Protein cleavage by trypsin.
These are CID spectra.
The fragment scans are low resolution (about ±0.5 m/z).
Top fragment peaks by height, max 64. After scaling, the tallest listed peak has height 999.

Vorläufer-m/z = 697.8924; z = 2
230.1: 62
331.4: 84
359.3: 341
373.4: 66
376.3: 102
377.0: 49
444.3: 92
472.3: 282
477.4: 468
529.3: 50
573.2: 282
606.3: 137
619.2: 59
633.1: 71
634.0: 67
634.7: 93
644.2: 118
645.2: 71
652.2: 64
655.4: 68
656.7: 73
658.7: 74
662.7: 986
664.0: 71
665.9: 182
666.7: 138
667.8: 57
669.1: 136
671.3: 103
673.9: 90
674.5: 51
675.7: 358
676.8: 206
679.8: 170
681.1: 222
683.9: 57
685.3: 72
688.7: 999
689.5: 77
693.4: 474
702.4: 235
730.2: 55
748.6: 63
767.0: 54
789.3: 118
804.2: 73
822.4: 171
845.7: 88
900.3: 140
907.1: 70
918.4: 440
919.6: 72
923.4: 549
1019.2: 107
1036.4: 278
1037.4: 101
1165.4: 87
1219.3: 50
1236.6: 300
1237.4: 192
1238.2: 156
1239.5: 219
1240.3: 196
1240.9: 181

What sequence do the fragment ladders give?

Precursor m/z 697.8924 at 2+ works out to 1393.770 Da neutral mass.

Beginning at water plus a proton (19.018), read the y ions from the C-terminus:
y1 376.3: +357.3 = K(+229.16)
y2 477.4: +101.1 = T
y3 606.3: +128.9 = E
y4 693.4: +87.1 = S
y5 822.4: +129.0 = E
y6 923.4: +101.0 = T
y7 1036.4: +113.0 = L/I
Going from the last y ion to the whole peptide (MH+): 358.4 = E with the terminal +229.16

b series, N-terminal residue first, counted from a proton (1.007):
b1 359.3: +358.3 = E with the terminal +229.16
b2 472.3: +113.0 = L/I
b3 573.2: +100.9 = T
b4 702.4: +129.2 = E
b5 789.3: +86.9 = S
b6 918.4: +129.1 = E
The whole peptide (MH+ - H2O) lies 458.4 above the last b ion, matching perhaps K(+229.16) + T (order unknown)

The assignment is (tmt)-ELTESETK(tmt), and calculation gives its mass as 1393.771 Da. Telling L from I takes more than these masses.

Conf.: 0.99
Peak identities: 331.4 a(1); 359.3 b(1); 376.3 y(1); 444.3 a(2); 472.3 b(2); 477.4 y(2); 573.2 b(3); 606.3 y(3); 674.5 a(4); 688.7 prec-H2O^2; 693.4 y(4); 702.4 b(4); 789.3 b(5); 822.4 y(5); 918.4 b(6); 923.4 y(6); 1036.4 y(7); 1037.4 y(7) isotope